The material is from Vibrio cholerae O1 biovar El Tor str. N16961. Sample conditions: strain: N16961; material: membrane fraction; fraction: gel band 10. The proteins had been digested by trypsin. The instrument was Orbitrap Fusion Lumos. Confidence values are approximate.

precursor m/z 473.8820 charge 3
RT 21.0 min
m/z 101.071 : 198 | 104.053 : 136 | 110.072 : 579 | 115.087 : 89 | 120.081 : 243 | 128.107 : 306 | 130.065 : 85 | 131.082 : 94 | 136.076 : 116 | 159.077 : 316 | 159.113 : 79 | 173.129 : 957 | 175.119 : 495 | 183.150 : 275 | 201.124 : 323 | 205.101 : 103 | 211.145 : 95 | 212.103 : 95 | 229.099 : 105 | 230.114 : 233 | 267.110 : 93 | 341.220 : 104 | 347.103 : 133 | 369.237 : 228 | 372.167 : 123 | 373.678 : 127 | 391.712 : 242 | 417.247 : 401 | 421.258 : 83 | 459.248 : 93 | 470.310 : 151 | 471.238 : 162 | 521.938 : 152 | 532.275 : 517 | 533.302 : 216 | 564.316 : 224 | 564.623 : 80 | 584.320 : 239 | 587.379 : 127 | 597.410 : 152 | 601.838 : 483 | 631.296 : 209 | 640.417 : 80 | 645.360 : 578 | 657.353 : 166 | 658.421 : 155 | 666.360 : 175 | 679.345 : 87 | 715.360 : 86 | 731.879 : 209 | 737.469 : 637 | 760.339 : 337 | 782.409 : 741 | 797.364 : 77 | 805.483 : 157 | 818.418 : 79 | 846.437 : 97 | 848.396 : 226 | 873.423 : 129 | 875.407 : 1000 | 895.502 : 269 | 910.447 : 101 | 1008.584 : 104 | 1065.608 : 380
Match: SLADC[+57.0215]IEGDFHR, probability 0.99
Modifications: carbamidomethylation on C5 | Molecular formula: C59H90N18O21S | Calculated mass: 1418.6249 Da | Intensity explained: 23% | Bond coverage: 6 of 11 | From protein: MoxR-related protein (VC_A0175, Q9KMZ1) | Position in protein: 53-64 | Organism: Vibrio cholerae | Residues the ladder does not order: S1-L2, A3-C5, G8-D9, F10-H11
Annotation:
110.07 → H immonium
120.08 → F immonium
173.13 → a2+
175.12 → y1+
201.12 → b2+
347.10 → internal ADC[+57.0215]
459.25 → y3+
631.30 → y5+
760.34 → y6+
873.42 → y7+
Apparently also in the isolation window: VTGATMEHGLLHIDLER/4 at m/z 473.75, with y3+ 417.25, y4+ 532.28, y5+ 645.36, y7+ 895.50, y8+ 1008.58, y9+ 1065.61